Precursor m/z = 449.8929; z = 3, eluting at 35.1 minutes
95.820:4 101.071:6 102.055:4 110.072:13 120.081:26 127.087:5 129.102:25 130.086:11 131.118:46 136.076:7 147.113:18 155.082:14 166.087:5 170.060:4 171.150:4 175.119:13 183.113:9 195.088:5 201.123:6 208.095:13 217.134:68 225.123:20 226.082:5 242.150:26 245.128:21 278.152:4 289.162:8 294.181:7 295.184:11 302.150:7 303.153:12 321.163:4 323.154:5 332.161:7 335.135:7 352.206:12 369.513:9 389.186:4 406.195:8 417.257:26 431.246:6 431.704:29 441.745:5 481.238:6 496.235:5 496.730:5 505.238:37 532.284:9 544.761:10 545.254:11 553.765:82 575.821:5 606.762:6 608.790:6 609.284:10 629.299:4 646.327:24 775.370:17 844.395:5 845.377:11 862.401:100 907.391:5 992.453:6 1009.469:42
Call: IQPFSENDKNR
Confidence: confident, 99%
Not ruled out: nothing close
PTMs: none; Monoisotopic mass: 1346.6579 Da; Share of listed intensity explained: 67%; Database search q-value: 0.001; Protein match: Major outer membrane protein OmpA (PBR_1963, D8DWD3); Residues: 356-366; Species: Segatella baroniae
Annotation: 101.07: immonium Q, 102.06: immonium E, 120.08: immonium F, 175.12: y1, 217.13: int PF-28, 225.12: b2-17, 242.15: b2, 245.13: int PF, 289.16: y2, 332.16: int PFS, 369.51: y9(3+), 417.26: y3, 431.70: y7(2+), 496.24: y8-18(2+), 496.73: y8-17(2+), 505.24: y8(2+), 532.28: y4, 544.76: y9-18(2+), 545.25: y9-17(2+), 553.77: y9(2+), 608.79: y10-18(2+), 609.28: y10-17(2+), 629.30: y5-17, 646.33: y5, 775.37: y6, 844.40: y7-18, 845.38: y7-17, 862.40: y7, 1009.47: y8

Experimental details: The sample derives from Segatella baroniae B14. The sample: strain: B14; material: cells; medium: M2-B. Digestion of the proteins employed trypsin. Data were collected with HCD fragmentation on Q Exactive HF.